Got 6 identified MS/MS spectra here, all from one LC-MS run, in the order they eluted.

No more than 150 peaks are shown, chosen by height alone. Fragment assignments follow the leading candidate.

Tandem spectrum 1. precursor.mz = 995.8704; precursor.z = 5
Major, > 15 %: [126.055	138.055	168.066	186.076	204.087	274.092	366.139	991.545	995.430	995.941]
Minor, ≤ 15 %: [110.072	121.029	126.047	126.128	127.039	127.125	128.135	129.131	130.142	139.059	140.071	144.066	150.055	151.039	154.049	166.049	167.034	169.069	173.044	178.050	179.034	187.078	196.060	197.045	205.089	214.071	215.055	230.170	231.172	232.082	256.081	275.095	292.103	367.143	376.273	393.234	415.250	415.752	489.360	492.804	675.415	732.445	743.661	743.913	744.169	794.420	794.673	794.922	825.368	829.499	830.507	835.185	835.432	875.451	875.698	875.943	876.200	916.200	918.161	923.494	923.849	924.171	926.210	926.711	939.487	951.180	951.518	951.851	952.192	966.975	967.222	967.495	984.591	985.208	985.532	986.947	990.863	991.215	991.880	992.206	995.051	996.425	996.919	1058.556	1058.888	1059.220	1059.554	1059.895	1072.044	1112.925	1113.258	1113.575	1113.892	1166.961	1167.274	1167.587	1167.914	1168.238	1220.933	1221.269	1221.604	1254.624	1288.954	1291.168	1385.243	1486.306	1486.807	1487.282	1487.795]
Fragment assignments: y1+ +K(+229.16) 376.273 | y2+ +L 489.360 | y5+ +GAD 732.445 | y6+ +P 829.499 | y6++ 415.250 | b1+ +(+229.16)-Y 393.234 | b4+ +PHK(+229.16) 984.591 | b4++ 492.804 | y13-H2O++ 835.432 | HexNAc fragment oxonium 138.055 | HexNAc fragment oxonium 144.066 | HexNAc-2H2O oxonium 168.066 | HexNAc-H2O oxonium 186.076 | HexNAc oxonium 204.087 | NeuAc-H2O oxonium 274.092 | NeuAc oxonium 292.103 | HexHexNAc oxonium 366.139 | Y1++++ 743.661 | Y2++++ 794.420 | Y4++++ 875.451 | Y1+++ 991.215 | Y3+++ 1112.925 | Y5+++ 1220.933 | Y1++ 1486.306 | imm(H) 110.072 | cleaved tag 230.170 | reporter ion 126.128 | reporter ion 127.125 | reporter ion 128.135 | reporter ion 129.131 | reporter ion 130.142 | HexNAc fragment oxonium isotope 139.059 | HexNAc-2H2O oxonium isotope 169.069 | HexNAc-H2O oxonium isotope 187.078 | HexNAc oxonium isotope 205.089 | cleaved tag isotope 231.172 | NeuAc-H2O oxonium isotope 275.095 | HexHexNAc oxonium isotope 367.143 | y6++ isotope 415.752 | Y1++++ isotope 743.913 | Y1++++ 2nd isotope 744.169 | Y2++++ isotope 794.673 | Y2++++ 2nd isotope 794.922 | y6+ isotope 830.507 | Y4++++ isotope 875.698 | Y4++++ 2nd isotope 875.943 | Y4++++ 3rd isotope 876.200 | Y1+++ isotope 991.545 | Y1+++ 2nd isotope 991.880 | Y1+++ 3rd isotope 992.206 | Y3+++ isotope 1113.258 | Y5+++ isotope 1221.269 | Y5+++ 2nd isotope 1221.604 | Y1++ isotope 1486.807
Proposed sequence: (+229.16)-YPHK(+229.16)PEIN(+2204.77)YTTHPGADLK(+229.16) as its M+2 isotope - probable
Modifications: a TMT 6/10/11-plex tag on the N-terminus, a TMT 6/10/11-plex tag on K4, an N-glycan of composition HexNAc4Hex5NeuAc2 on N8 and a TMT 6/10/11-plex tag on K18
Elemental formula: C203[13C]12H337N34[15N]3O95
Precursor neutral mass: 4974.316 Da (M+2 peak)
Order taken from the database: P2-K4, P5-H12, G14-D16

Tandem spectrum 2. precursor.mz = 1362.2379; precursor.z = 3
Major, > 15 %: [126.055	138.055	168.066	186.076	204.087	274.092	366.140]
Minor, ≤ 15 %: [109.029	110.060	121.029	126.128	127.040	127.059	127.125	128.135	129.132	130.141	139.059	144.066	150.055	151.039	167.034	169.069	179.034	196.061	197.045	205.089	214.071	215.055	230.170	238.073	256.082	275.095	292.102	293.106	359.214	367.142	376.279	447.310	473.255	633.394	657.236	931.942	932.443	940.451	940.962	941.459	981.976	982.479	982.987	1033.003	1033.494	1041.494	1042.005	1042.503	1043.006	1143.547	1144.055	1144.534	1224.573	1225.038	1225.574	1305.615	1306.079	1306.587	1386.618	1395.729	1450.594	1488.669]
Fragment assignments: y1+ +K(+229.16) 376.279 | y2+ +A 447.310 | y3+ +W 633.394 | HexNAc fragment oxonium 138.055 | HexNAc fragment oxonium 144.066 | HexNAc-2H2O oxonium 168.066 | HexNAc-H2O oxonium 186.076 | HexNAc oxonium 204.087 | NeuAc-H2O oxonium 274.092 | NeuAc oxonium 292.102 | HexHexNAc oxonium 366.140 | HexHexNAcNeuAc oxonium 657.236 | Y0++ 940.451 | Y1++ 1042.005 | Y2++ 1143.547 | Y3++ 1224.573 | Y4++ 1305.615 | cleaved tag 230.170 | reporter ion 126.128 | reporter ion 127.125 | reporter ion 128.135 | reporter ion 129.132 | reporter ion 130.141 | HexNAc fragment oxonium isotope 139.059 | HexNAc-2H2O oxonium isotope 169.069 | HexNAc oxonium isotope 205.089 | NeuAc-H2O oxonium isotope 275.095 | NeuAc oxonium isotope 293.106 | HexHexNAc oxonium isotope 367.142 | Y1++ isotope 1042.503 | Y1++ 2nd isotope 1043.006 | Y2++ isotope 1144.055
Proposed sequence: (+229.16)-ENTGGN(+2204.77)NSEDWAK(+229.16) - probable
Modifications: a TMT 6/10/11-plex tag on the N-terminus, an N-glycan of composition HexNAc4Hex5NeuAc2 on N6 and a TMT 6/10/11-plex tag on K13
Elemental formula: C157[13C]8H260N26[15N]2O90
Precursor neutral mass: 4083.692 Da
Order taken from the database: E1-D10

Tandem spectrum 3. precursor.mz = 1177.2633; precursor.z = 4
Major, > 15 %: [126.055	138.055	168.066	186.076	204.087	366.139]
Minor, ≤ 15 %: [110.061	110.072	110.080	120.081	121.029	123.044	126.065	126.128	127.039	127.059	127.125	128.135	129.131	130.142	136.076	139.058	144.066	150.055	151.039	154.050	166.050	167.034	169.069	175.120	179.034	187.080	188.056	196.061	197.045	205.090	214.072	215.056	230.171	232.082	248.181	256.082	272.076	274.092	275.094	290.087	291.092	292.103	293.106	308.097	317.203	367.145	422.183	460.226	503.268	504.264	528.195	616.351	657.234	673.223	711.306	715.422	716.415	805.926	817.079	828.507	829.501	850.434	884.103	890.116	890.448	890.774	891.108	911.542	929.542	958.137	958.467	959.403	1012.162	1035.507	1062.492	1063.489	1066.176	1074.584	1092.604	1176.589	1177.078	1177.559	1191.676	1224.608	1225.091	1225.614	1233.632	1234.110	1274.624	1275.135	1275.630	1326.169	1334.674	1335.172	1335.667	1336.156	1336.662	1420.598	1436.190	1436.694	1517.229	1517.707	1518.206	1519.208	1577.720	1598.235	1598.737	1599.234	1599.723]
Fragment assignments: b3+ +(+229.16)-SAD 503.268 | b4+ +L 616.351 | b5+ +V 715.422 | b6+ +L 828.507 | b7+ +T 929.542 | b9+ +YV 1191.676 | b8-H2O+ 1074.584 | HexNAc fragment oxonium 138.055 | HexNAc fragment oxonium 144.066 | HexNAc-2H2O oxonium 168.066 | HexNAc-H2O oxonium 186.076 | HexNAc oxonium 204.087 | HexHexNAc oxonium 366.139 | Y1++ 1334.674 | Y2++ 1436.190 | Y3++ 1517.229 | Y4++ 1598.235 | imm(H) 110.072 | imm(Y) 136.076 | cleaved tag 230.171 | reporter ion 126.128 | reporter ion 127.125 | reporter ion 128.135 | reporter ion 129.131 | reporter ion 130.142 | HexNAc fragment oxonium isotope 139.058 | HexNAc-2H2O oxonium isotope 169.069 | HexNAc-H2O oxonium isotope 187.080 | HexNAc oxonium isotope 205.090 | HexHexNAc oxonium isotope 367.145 | Y1++ isotope 1335.172 | Y1++ 2nd isotope 1335.667 | Y2++ isotope 1436.694 | Y4++ isotope 1598.737 | Y4++ 2nd isotope 1599.234 | Y4++ 3rd isotope 1599.723
Proposed sequence: (+229.16)-SADLVLTYVGPQHVGNYSC(+57.02)R, glycosylated (about 2239 Da of glycan, composition uncertain), taking the precursor as the M+2 isotope peak - probable
Precursor neutral mass: 4705.024 Da

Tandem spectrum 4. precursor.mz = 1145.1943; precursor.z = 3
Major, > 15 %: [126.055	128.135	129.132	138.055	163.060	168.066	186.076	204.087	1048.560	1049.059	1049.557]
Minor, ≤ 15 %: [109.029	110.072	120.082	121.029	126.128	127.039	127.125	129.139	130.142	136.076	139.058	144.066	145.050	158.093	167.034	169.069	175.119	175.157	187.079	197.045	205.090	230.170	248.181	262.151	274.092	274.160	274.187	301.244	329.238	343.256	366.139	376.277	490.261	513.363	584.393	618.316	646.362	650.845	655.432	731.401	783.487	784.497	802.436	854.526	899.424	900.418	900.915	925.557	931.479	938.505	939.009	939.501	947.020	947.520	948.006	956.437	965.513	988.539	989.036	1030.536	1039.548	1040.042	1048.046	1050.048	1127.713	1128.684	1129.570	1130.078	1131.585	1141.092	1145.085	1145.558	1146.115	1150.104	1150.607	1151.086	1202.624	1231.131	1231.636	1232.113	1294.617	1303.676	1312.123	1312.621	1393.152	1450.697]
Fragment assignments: y1+ +R 175.119 | y2+ +V 274.187 | y4+ +SE 490.261 | y5+ +Q 618.316 | y6+ +L 731.401 | y7+ +A 802.436 | y8+ +E 931.479 | y9+ +V 1030.536 | y10+ +T 1131.585 | y11+ +A 1202.624 | y12+ +T 1303.676 | b1+ +(+229.16)-V 329.238 | y1-NH3+ 158.093 | a1+ 301.244 | HexNAc fragment oxonium 138.055 | HexNAc fragment oxonium 144.066 | HexNAc-2H2O oxonium 168.066 | HexNAc-H2O oxonium 186.076 | HexNAc oxonium 204.087 | HexHexNAc oxonium 366.139 | Y0++ 947.020 | Y1++ 1048.560 | Y2++ 1150.104 | Y3++ 1231.131 | Y5++ 1393.152 | imm(F) 120.082 | cleaved tag 230.170 | reporter ion 126.128 | reporter ion 127.125 | reporter ion 128.135 | reporter ion 129.132 | reporter ion 129.139 | reporter ion 130.142 | HexNAc fragment oxonium isotope 139.058 | HexNAc-2H2O oxonium isotope 169.069 | HexNAc-H2O oxonium isotope 187.079 | HexNAc oxonium isotope 205.090 | Y0++ isotope 947.520 | Y1++ isotope 1049.059 | Y1++ 2nd isotope 1049.557 | Y2++ isotope 1150.607 | Y3++ isotope 1231.636
Proposed sequence: (+229.16)-VN(+1540.53)FTATVEALQSEVR - probable
Modifications: a TMT 6/10/11-plex tag on the N-terminus and an N-glycan of composition HexNAc2Hex7 on N2
Elemental formula: C138[13C]4H234N23[15N]O72
Precursor neutral mass: 3432.561 Da
Order taken from the database: N2-F3, S12-E13

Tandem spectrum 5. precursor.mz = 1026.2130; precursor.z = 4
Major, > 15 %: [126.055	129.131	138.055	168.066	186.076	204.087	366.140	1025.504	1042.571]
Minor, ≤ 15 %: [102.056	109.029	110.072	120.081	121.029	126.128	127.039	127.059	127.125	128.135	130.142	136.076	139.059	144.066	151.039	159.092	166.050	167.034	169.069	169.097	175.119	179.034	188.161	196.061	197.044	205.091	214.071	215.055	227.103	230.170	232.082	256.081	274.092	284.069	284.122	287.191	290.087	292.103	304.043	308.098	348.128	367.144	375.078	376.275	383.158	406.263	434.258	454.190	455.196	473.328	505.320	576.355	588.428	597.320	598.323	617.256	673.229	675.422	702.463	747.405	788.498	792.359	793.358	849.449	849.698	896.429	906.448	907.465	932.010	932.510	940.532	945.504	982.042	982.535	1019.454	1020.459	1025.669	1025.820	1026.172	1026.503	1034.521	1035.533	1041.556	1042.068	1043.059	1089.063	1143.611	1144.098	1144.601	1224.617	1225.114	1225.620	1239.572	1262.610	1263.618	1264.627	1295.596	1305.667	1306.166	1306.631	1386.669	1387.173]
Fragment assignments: y1+ +K(+229.16) 376.275 | y2+ +E 505.320 | y3+ +A 576.355 | y4+ +V 675.422 | b1+ +(+229.16)-G 287.191 | HexNAc fragment oxonium 138.055 | HexNAc fragment oxonium 144.066 | HexNAc-2H2O oxonium 168.066 | HexNAc-H2O oxonium 186.076 | HexNAc oxonium 204.087 | NeuAc-H2O oxonium 274.092 | NeuAc oxonium 292.103 | HexHexNAc oxonium 366.140 | Y0++ 940.532 | Y1++ 1042.068 | Y2++ 1143.611 | Y4++ 1305.667 | imm(E) 102.056 | imm(F) 120.081 | cleaved tag 230.170 | reporter ion 126.128 | reporter ion 127.125 | reporter ion 128.135 | reporter ion 129.131 | reporter ion 130.142 | HexNAc fragment oxonium isotope 139.059 | HexNAc-2H2O oxonium isotope 169.069 | HexNAc oxonium isotope 205.091 | HexHexNAc oxonium isotope 367.144 | Y1++ isotope 1042.571 | Y4++ isotope 1306.166
Proposed sequence: (+229.16)-GNQSLFTDLVAEK(+229.16), glycosylated (about 2222 Da of glycan, composition uncertain) - probable
Precursor neutral mass: 4100.823 Da

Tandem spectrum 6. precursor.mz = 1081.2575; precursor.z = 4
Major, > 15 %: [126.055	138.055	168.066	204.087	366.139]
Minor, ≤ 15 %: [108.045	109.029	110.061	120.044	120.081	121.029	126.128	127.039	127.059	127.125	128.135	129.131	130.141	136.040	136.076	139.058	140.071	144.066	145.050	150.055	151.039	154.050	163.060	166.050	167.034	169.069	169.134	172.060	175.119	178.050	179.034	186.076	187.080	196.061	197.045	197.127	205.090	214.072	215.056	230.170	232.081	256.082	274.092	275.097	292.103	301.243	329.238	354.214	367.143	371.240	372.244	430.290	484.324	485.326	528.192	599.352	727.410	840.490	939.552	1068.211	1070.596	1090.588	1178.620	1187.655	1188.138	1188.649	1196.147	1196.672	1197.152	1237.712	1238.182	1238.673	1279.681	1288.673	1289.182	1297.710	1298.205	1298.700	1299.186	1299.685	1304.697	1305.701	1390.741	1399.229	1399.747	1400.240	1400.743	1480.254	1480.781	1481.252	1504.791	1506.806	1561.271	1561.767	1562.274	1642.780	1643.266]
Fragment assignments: y1+ +R 175.119 | y3+ +PV 371.240 | y4+ +I 484.324 | y5+ +D 599.352 | y6+ +Q 727.410 | y7+ +L 840.490 | y9+ +MV 1070.596 | y11+ +SF 1304.697 | b1+ +(+229.16)-V 329.238 | HexNAc fragment oxonium 138.055 | HexNAc fragment oxonium 144.066 | HexNAc-2H2O oxonium 168.066 | HexNAc-H2O oxonium 186.076 | HexNAc oxonium 204.087 | HexHexNAc oxonium 366.139 | Y1++ 1297.710 | Y2++ 1399.229 | Y3++ 1480.254 | PV-CO internal 169.134 | PV internal 197.127 | imm(F) 120.081 | cleaved tag 230.170 | reporter ion 126.128 | reporter ion 127.125 | reporter ion 128.135 | reporter ion 129.131 | reporter ion 130.141 | HexNAc fragment oxonium isotope 139.058 | HexNAc-2H2O oxonium isotope 169.069 | HexNAc-H2O oxonium isotope 187.080 | HexNAc oxonium isotope 205.090 | HexHexNAc oxonium isotope 367.143 | y3+ isotope 372.244 | y4+ isotope 485.326 | Y1++ isotope 1298.205 | Y1++ 2nd isotope 1298.700 | y11+ isotope 1305.701
Proposed sequence: (+229.16)-VTNETLSLSFMVLQDIPVR carrying about 1931 Da of N-glycan of unsettled composition - probable
Precursor neutral mass: 4321.001 Da

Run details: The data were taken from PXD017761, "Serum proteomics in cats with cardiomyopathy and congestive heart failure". The sample derives from Felis catus. Conditions of this sample: material: serum. The protease here was trypsin. Run on Q Exactive.